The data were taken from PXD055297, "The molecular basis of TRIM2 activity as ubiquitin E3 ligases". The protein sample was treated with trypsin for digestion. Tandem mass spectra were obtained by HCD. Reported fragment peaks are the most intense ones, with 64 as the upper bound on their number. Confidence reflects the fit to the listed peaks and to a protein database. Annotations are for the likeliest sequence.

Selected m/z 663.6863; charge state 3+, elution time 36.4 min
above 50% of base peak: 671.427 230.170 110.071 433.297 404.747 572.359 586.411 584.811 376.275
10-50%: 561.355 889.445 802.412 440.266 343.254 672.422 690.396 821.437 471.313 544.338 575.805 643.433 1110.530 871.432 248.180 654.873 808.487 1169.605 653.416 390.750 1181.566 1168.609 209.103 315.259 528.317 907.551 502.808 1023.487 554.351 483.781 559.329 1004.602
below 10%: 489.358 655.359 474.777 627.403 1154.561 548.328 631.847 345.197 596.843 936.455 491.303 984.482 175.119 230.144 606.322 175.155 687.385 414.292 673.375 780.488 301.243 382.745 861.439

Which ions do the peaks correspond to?
110.071 = imm(H) | 209.103 = int(HA) | 230.170 = intact tag | 315.259 = a1+ | 343.254 = b1+ | 376.275 = y1+ | 404.747 = b5++ | 433.297 = y2+ | 440.266 = b6++ | 471.313 = b2+ | 474.777 = b7-H2O++ | 483.781 = b7++ | 554.351 = b3-H2O+ | 561.355 = y3+ | 572.359 = b3+ | 575.805 = b9-H2O++ | 584.811 = b9++ | 643.433 = a4+ | 653.416 = b4-H2O+ | 671.427 = b4+ | 673.375 = y4-NH3+ | 690.396 = y4+ | 780.488 = a5+ | 808.487 = b5+ | 821.437 = y5+ | 1023.487 = y7+ | 1110.530 = y8+ | 1168.609 = b9+ | 1169.605 = b9+ 13C | 1181.566 = y9+

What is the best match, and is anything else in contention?
- [TMT6plex]-LQTVHASSDMEQGK[TMT6plex]	99%
Likely co-fragmented peptide: [TMT6plex]-LSEQDSPPPSHPLK[TMT6plex] [z=3] - 489.358 = y2+ | 559.329 = b3+ | 586.411 = y3+ | 687.385 = b4+ | 802.412 = b5+ | 889.445 = b6+ | 907.551 = y6+ | 1004.602 = y7+